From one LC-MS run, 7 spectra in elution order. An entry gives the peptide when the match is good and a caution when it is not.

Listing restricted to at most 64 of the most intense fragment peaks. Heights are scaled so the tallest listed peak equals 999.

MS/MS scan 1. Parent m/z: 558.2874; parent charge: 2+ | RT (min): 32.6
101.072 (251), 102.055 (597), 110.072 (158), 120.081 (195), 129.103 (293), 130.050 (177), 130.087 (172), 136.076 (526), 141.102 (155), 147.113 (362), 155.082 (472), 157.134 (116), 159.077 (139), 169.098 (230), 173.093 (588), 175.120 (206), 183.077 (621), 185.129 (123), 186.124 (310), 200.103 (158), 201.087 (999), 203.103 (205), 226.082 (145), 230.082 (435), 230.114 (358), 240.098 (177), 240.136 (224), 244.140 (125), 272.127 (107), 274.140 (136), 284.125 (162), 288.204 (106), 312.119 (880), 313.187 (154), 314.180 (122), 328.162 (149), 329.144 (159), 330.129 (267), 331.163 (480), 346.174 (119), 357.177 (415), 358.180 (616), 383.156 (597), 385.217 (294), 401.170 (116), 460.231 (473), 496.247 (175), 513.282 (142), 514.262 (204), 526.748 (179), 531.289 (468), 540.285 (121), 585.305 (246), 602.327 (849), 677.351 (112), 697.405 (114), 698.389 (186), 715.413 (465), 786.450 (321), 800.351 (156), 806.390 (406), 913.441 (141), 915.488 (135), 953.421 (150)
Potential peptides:
#1 EAEALAK[Carbamidomethyl]QQA (prob. 0.90)
Mods: carbamidomethylation on K7; Monoisotopic mass: 1114.5619 Da; Measured neutral mass: 1114.560 Da; Order taken from the database: E1-A2, Q8-A10
Explained peaks:
101.072 251 immonium Q
102.055 597 a1
110.072 158 unknown
120.081 195 unknown
129.103 293 unknown
130.050 177 unknown
130.087 172 unknown
136.076 526 unknown
141.102 155 unknown
147.113 362 unknown
155.082 472 unknown
157.134 116 internal-AL-CO
159.077 139 unknown
169.098 230 unknown
173.093 588 a2
175.120 206 unknown
183.077 621 b2-H2O
185.129 123 internal-AL
186.124 310 unknown
200.103 158 y2-H2O
201.087 999 b2
203.103 205 unknown
226.082 145 unknown
230.082 435 unknown
230.114 358 unknown
240.098 177 unknown
240.136 224 unknown
244.140 125 unknown
272.127 107 internal-AEA
274.140 136 unknown
284.125 162 unknown
288.204 106 unknown
312.119 880 b3-H2O
313.187 154 unknown
314.180 122 unknown
328.162 149 y3-H2O
329.144 159 y3-NH3
330.129 267 b3
331.163 480 unknown
346.174 119 y3
357.177 415 unknown
358.180 616 unknown
383.156 597 b4-H2O
385.217 294 y7-NH3(2+)
401.170 116 b4
460.231 473 unknown
496.247 175 b5-H2O
513.282 142 y4-H2O
514.262 204 y4-NH3
526.748 179 unknown
531.289 468 y4
540.285 121 unknown
585.305 246 y5-NH3
602.327 849 y5
677.351 112 unknown
697.405 114 unknown
698.389 186 y6-NH3
715.413 465 y6
786.450 321 y7
800.351 156 unknown
806.390 406 unknown
913.441 141 unknown
915.488 135 y8
953.421 150 unknown

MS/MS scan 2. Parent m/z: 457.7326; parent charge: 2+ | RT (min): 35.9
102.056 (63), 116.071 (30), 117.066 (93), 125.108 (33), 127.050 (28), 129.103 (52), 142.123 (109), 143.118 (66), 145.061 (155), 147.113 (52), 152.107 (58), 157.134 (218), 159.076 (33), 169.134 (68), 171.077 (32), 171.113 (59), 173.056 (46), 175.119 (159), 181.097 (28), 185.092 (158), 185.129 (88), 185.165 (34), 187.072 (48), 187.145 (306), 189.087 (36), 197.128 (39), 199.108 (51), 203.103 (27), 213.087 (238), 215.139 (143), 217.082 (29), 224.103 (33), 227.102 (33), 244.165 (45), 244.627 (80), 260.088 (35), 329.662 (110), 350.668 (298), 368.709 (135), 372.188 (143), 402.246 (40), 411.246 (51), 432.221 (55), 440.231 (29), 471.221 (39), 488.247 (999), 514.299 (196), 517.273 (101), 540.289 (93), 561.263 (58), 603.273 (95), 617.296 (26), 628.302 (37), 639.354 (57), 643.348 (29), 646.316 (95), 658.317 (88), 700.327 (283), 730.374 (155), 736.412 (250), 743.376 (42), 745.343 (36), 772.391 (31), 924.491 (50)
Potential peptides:
#1 LTPDPSER (prob. 0.95)
Mods: none; Monoisotopic mass: 913.4505 Da; Protein match: Vav guanine nucleotide exchange factor 1 (LOC107050724, A0A8V0XJF3); Measured neutral mass: 913.451 Da; Order taken from the database: L1-T2, P5-E7
Explained peaks:
102.056 63 immonium E
116.071 30 unknown
117.066 93 unknown
125.108 33 unknown
127.050 28 unknown
129.103 52 unknown
142.123 109 unknown
143.118 66 unknown
145.061 155 unknown
147.113 52 unknown
152.107 58 unknown
157.134 218 unknown
159.076 33 unknown
169.134 68 unknown
171.077 32 unknown
171.113 59 unknown
173.056 46 unknown
175.119 159 y1
181.097 28 unknown
185.092 158 unknown
185.129 88 unknown
185.165 34 unknown
187.072 48 unknown
187.145 306 a2
189.087 36 unknown
197.128 39 b2-H2O
199.108 51 unknown
203.103 27 unknown
213.087 238 unknown
215.139 143 b2
217.082 29 unknown
224.103 33 unknown
227.102 33 unknown
244.165 45 unknown
244.627 80 y4(2+)
260.088 35 unknown
329.662 110 unknown
350.668 298 y6(2+)
368.709 135 unknown
372.188 143 unknown
402.246 40 unknown
411.246 51 unknown
432.221 55 unknown
440.231 29 unknown
471.221 39 y4-NH3
488.247 999 y4
514.299 196 unknown
517.273 101 unknown
540.289 93 unknown
561.263 58 unknown
603.273 95 y5
617.296 26 unknown
628.302 37 unknown
639.354 57 unknown
643.348 29 unknown
646.316 95 unknown
658.317 88 unknown
700.327 283 y6
730.374 155 unknown
736.412 250 unknown
743.376 42 unknown
745.343 36 unknown
772.391 31 unknown
924.491 50 unknown

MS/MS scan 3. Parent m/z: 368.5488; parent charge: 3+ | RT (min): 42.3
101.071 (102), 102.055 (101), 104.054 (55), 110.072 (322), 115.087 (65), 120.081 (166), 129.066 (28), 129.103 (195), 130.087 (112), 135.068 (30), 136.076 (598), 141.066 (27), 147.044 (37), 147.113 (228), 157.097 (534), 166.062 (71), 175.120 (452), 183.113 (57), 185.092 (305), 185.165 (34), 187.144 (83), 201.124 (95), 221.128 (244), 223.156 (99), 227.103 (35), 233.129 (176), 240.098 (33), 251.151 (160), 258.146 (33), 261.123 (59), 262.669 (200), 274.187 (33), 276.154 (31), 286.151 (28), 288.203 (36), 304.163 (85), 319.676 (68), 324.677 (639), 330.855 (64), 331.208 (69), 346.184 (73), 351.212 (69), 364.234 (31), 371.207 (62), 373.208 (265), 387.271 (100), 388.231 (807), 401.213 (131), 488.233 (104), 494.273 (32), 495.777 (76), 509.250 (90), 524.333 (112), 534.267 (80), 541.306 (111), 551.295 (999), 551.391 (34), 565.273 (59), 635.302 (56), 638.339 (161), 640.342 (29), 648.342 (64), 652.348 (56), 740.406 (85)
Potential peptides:
#1 IHLAQSLH[Carbamidomethyl]K (prob. 0.40)
Measured neutral mass: 1102.625 Da
Explained peaks:
101.071 102 immonium Q
102.055 101 unknown
104.054 55 unknown
110.072 322 immonium H
115.087 65 unknown
120.081 166 unknown
129.066 28 unknown
129.103 195 y1-H2O
130.087 112 y1-NH3
135.068 30 unknown
136.076 598 unknown
141.066 27 unknown
147.044 37 unknown
147.113 228 y1
157.097 534 unknown
166.062 71 unknown
175.120 452 unknown
183.113 57 unknown
185.092 305 unknown
185.165 34 unknown
187.144 83 unknown
201.124 95 unknown
221.128 244 unknown
223.156 99 a2
227.103 35 unknown
233.129 176 unknown
240.098 33 unknown
251.151 160 b2
258.146 33 unknown
261.123 59 unknown
262.669 200 unknown
274.187 33 unknown
276.154 31 unknown
286.151 28 unknown
288.203 36 unknown
304.163 85 unknown
319.676 68 unknown
324.677 639 unknown
330.855 64 y8(3+)
331.208 69 unknown
346.184 73 unknown
351.212 69 unknown
364.234 31 b3
371.207 62 unknown
373.208 265 unknown
387.271 100 unknown
388.231 807 unknown
401.213 131 unknown
488.233 104 unknown
494.273 32 unknown
495.777 76 y8(2+)
509.250 90 unknown
524.333 112 unknown
534.267 80 unknown
541.306 111 y4
551.295 999 unknown
551.391 34 unknown
565.273 59 unknown
635.302 56 unknown
638.339 161 unknown
640.342 29 unknown
648.342 64 unknown
652.348 56 y5-NH3
740.406 85 y6

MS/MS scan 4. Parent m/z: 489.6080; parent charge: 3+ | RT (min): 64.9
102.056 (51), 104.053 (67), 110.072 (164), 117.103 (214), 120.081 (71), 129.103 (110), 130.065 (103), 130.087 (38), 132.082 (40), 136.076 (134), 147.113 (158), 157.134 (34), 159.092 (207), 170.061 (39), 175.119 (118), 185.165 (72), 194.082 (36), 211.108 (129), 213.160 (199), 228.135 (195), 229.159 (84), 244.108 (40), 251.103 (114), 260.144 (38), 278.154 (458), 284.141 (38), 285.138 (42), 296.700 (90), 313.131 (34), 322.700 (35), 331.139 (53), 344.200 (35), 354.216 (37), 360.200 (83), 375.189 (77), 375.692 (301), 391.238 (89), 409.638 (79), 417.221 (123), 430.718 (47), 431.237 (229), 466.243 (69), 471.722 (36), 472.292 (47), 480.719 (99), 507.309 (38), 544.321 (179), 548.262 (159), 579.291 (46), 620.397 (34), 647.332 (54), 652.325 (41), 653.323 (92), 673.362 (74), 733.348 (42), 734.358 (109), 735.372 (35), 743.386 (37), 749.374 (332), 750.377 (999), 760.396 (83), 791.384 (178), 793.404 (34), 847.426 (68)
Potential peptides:
#1 HLK[Carbamidomethyl]ALSSELANAR (prob. 0.45)
#2 H[Carbamidomethyl]LKALSSELANAR (prob. 0.20)
#3 [Carbamidomethyl]-HLKALSSELANAR (prob. 0.05)
The fragments leave the site open.
Measured neutral mass: 1465.802 Da
Explained peaks (first sequence):
102.056 51 immonium E
104.053 67 unknown
110.072 164 immonium H
117.103 214 unknown
120.081 71 unknown
129.103 110 unknown
130.065 103 unknown
130.087 38 unknown
132.082 40 unknown
136.076 134 unknown
147.113 158 unknown
157.134 34 unknown
159.092 207 unknown
170.061 39 unknown
175.119 118 y1
185.165 72 unknown
194.082 36 unknown
211.108 129 unknown
213.160 199 unknown
228.135 195 unknown
229.159 84 unknown
244.108 40 unknown
251.103 114 unknown
260.144 38 unknown
278.154 458 unknown
284.141 38 unknown
285.138 42 unknown
296.700 90 unknown
313.131 34 unknown
322.700 35 unknown
331.139 53 unknown
344.200 35 unknown
354.216 37 b6(2+)
360.200 83 y3
375.189 77 unknown
375.692 301 unknown
391.238 89 unknown
409.638 79 unknown
417.221 123 unknown
430.718 47 unknown
431.237 229 y4
466.243 69 unknown
471.722 36 unknown
472.292 47 unknown
480.719 99 unknown
507.309 38 b4
544.321 179 y5
548.262 159 unknown
579.291 46 unknown
620.397 34 b5
647.332 54 unknown
652.325 41 unknown
653.323 92 unknown
673.362 74 y6
733.348 42 unknown
734.358 109 unknown
735.372 35 unknown
743.386 37 unknown
749.374 332 unknown
750.377 999 unknown
760.396 83 y7
791.384 178 unknown
793.404 34 unknown
847.426 68 y8

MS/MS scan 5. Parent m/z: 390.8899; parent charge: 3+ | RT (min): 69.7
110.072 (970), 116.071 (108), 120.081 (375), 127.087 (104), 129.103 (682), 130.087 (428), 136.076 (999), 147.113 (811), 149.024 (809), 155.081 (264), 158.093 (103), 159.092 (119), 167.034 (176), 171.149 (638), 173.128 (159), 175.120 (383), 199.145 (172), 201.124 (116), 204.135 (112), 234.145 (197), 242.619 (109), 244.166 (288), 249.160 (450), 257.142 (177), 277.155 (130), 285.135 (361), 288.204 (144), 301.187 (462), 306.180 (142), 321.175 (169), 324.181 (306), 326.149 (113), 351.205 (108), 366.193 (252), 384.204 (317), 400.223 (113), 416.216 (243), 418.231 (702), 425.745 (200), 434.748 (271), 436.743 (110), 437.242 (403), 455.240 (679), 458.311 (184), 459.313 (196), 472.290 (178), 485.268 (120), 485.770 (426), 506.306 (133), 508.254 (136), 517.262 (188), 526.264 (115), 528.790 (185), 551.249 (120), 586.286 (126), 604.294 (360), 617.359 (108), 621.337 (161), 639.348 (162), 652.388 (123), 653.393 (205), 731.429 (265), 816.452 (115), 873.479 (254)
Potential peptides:
#1 LSTHSILPSSK selected as M+1 (prob. 0.99)
Mods: none; Monoisotopic mass: 1168.6452 Da; Protein match: Ankyrin repeat domain-containing protein 11 (ANKRD11, A0A8V0Y377); Measured neutral mass: 1169.648 Da (M+1 peak); Order taken from the database: none
Explained peaks:
110.072 970 immonium H
116.071 108 unknown
120.081 375 unknown
127.087 104 unknown
129.103 682 y1-H2O
130.087 428 y1-NH3
136.076 999 unknown
147.113 811 y1
149.024 809 unknown
155.081 264 unknown
158.093 103 unknown
159.092 119 unknown
167.034 176 unknown
171.149 638 unknown
173.128 159 a2
175.120 383 unknown
199.145 172 unknown
201.124 116 b2
204.135 112 unknown
234.145 197 y2
242.619 109 unknown
244.166 288 unknown
249.160 450 unknown
257.142 177 unknown
277.155 130 unknown
285.135 361 unknown
288.204 144 unknown
301.187 462 unknown
306.180 142 unknown
321.175 169 y3
324.181 306 unknown
326.149 113 internal-STH
351.205 108 unknown
366.193 252 unknown
384.204 317 unknown
400.223 113 y4-H2O
416.216 243 unknown
418.231 702 y4
425.745 200 y8-H2O(2+)
434.748 271 y8(2+)
436.743 110 unknown
437.242 403 unknown
455.240 679 unknown
458.311 184 unknown
459.313 196 unknown
472.290 178 unknown
485.268 120 y9(2+)
485.770 426 y9(2+) isotope
506.306 133 unknown
508.254 136 b5-H2O
517.262 188 unknown
526.264 115 b5
528.790 185 y10(2+)
551.249 120 unknown
586.286 126 unknown
604.294 360 unknown
617.359 108 unknown
621.337 161 b6-H2O
639.348 162 b6
652.388 123 unknown
653.393 205 unknown
731.429 265 y7
816.452 115 unknown
873.479 254 unknown

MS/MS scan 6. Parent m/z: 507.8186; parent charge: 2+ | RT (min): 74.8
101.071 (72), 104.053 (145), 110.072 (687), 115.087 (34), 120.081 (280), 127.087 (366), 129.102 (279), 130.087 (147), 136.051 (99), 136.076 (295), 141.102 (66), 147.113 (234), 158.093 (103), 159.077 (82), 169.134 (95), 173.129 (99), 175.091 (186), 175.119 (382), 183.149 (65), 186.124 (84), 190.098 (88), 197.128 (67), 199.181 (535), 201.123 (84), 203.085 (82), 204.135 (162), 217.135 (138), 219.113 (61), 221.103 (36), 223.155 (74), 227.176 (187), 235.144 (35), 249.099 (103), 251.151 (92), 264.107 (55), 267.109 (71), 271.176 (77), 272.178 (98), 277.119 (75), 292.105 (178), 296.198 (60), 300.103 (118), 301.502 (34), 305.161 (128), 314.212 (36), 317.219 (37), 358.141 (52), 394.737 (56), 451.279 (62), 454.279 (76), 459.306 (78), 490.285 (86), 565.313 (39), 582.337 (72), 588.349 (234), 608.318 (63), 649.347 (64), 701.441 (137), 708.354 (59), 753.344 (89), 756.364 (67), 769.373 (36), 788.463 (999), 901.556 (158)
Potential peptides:
#1 ILSIEVK[Carbamidomethyl]R (prob. 0.75)
Measured neutral mass: 1013.623 Da
Explained peaks:
101.071 72 unknown
104.053 145 unknown
110.072 687 unknown
115.087 34 unknown
120.081 280 unknown
127.087 366 unknown
129.102 279 unknown
130.087 147 unknown
136.051 99 unknown
136.076 295 unknown
141.102 66 unknown
147.113 234 unknown
158.093 103 y1-NH3
159.077 82 unknown
169.134 95 unknown
173.129 99 unknown
175.091 186 unknown
175.119 382 y1
183.149 65 unknown
186.124 84 unknown
190.098 88 unknown
197.128 67 unknown
199.181 535 a2
201.123 84 unknown
203.085 82 unknown
204.135 162 unknown
217.135 138 unknown
219.113 61 unknown
221.103 36 unknown
223.155 74 unknown
227.176 187 b2
235.144 35 unknown
249.099 103 unknown
251.151 92 unknown
264.107 55 unknown
267.109 71 unknown
271.176 77 unknown
272.178 98 unknown
277.119 75 unknown
292.105 178 unknown
296.198 60 b3-H2O
300.103 118 unknown
301.502 34 unknown
305.161 128 unknown
314.212 36 b3
317.219 37 unknown
358.141 52 unknown
394.737 56 y6(2+)
451.279 62 y7(2+)
454.279 76 unknown
459.306 78 y3
490.285 86 unknown
565.313 39 unknown
582.337 72 unknown
588.349 234 y4
608.318 63 unknown
649.347 64 unknown
701.441 137 y5
708.354 59 unknown
753.344 89 unknown
756.364 67 unknown
769.373 36 unknown
788.463 999 y6
901.556 158 y7

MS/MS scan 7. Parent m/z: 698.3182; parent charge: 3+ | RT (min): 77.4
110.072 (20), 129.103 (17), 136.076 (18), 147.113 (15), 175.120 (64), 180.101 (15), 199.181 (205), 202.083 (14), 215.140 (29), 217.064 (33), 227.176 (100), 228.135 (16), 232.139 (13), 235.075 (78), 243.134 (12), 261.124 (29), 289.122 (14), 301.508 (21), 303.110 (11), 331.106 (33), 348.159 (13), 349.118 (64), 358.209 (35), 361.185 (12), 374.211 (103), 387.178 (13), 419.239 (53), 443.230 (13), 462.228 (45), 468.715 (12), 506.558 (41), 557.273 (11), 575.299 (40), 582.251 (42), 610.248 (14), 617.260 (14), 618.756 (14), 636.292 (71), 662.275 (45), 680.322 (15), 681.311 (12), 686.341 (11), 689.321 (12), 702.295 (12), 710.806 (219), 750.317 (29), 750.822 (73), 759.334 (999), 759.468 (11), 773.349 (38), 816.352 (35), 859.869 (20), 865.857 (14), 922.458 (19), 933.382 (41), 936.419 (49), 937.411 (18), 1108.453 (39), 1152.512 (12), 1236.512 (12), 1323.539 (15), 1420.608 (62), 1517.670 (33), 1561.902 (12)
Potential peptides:
#1 IIM[Oxidation]SNPPSQGDYHGC[Carbamidomethyl]PFR selected as M+1 (prob. 0.99)
Mods: oxidation on M3 and carbamidomethylation on C15; Monoisotopic mass: 2090.9302 Da; Measured neutral mass: 2091.933 Da (M+1 peak); Order taken from the database: G10-D11, G14-C15, P16-F17
Explained peaks:
110.072 20 immonium H
129.103 17 unknown
136.076 18 immonium Y
147.113 15 unknown
175.120 64 y1
180.101 15 unknown
199.181 205 a2
202.083 14 internal-SN
215.140 29 unknown
217.064 33 internal-M[Oxidation]S-H2O
227.176 100 b2
228.135 16 unknown
232.139 13 unknown
235.075 78 internal-M[Oxidation]S
243.134 12 unknown
261.124 29 internal-IM[Oxidation]
289.122 14 unknown
301.508 21 unknown
303.110 11 unknown
331.106 33 internal-M[Oxidation]SN-H2O
348.159 13 internal-IM[Oxidation]S
349.118 64 internal-M[Oxidation]SN
358.209 35 unknown
361.185 12 unknown
374.211 103 b3
387.178 13 y6(2+)
419.239 53 y3
443.230 13 b4-H2O
462.228 45 unknown
468.715 12 y7(2+)
506.558 41 unknown
557.273 11 b5-H2O
575.299 40 unknown
582.251 42 internal-PPSQGD
610.248 14 y10-NH3(2+)
617.260 14 unknown
618.756 14 y10(2+)
636.292 71 y5
662.275 45 y11(2+)
680.322 15 unknown
681.311 12 unknown
686.341 11 unknown
689.321 12 unknown
702.295 12 y12-NH3(2+)
710.806 219 y12(2+)
750.317 29 y13-H2O(2+)
750.822 73 y13-NH3(2+)
759.334 999 y13(2+)
759.468 11 unknown
773.349 38 y6
816.352 35 y14(2+)
859.869 20 y15(2+)
865.857 14 unknown
922.458 19 unknown
933.382 41 y16(2+)
936.419 49 y7
937.411 18 unknown
1108.453 39 y9
1152.512 12 unknown
1236.512 12 y10
1323.539 15 y11
1420.608 62 y12
1517.670 33 y13
1561.902 12 unknown

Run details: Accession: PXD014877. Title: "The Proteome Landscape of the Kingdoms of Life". Sample conditions: organism: Gallus gallus; fraction: high-pH fraction 7. Proteolysis: trypsin. Setup: Q Exactive, HCD.